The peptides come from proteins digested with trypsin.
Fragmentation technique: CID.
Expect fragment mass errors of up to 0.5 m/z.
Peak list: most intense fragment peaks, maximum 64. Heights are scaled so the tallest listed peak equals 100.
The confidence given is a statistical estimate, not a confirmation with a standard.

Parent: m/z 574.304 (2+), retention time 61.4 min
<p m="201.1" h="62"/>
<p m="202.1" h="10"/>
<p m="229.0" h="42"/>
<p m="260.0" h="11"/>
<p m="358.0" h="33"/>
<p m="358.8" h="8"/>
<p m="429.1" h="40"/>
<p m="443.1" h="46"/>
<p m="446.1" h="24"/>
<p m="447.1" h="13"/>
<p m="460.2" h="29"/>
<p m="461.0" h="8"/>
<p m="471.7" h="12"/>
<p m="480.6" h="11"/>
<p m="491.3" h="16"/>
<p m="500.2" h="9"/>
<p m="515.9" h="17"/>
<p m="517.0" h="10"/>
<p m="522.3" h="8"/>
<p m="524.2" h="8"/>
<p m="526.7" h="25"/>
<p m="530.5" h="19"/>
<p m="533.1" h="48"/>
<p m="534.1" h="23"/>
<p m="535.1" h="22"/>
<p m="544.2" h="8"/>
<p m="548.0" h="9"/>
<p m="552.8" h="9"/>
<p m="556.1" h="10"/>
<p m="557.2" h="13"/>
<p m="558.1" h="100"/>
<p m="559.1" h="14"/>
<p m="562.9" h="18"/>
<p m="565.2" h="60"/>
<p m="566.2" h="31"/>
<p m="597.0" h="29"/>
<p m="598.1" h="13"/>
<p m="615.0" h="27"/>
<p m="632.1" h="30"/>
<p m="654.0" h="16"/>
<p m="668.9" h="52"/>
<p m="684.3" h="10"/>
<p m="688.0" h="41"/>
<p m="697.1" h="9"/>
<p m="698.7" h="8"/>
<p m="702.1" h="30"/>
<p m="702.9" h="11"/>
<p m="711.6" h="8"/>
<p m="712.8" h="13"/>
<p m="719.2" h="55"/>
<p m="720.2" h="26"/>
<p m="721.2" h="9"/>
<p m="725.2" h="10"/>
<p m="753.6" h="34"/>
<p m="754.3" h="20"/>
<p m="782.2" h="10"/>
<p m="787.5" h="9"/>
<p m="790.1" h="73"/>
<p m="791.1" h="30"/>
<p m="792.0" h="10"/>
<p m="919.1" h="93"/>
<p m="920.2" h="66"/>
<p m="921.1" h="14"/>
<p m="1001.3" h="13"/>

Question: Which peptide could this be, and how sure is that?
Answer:
1. DIEASVSWLK | 99%

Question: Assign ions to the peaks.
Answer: a2 = 201.1, b2 = 229.0, y2 = 260.0, b3 = 358.0, b4 = 429.1, y3 = 446.1, y8++ = 460.2, y4 = 533.1, p-H2O++ = 565.2, b6 = 615.0, y5 = 632.1, b7-H2O = 684.3, b7 = 702.1, y6 = 719.2, y6 isotope = 720.2, y7 = 790.1, y7 isotope = 791.1, y8 = 919.1, y8 isotope = 920.2, b9 = 1001.3

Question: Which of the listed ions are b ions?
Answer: b2, b3, b4, b6, b7 and b9.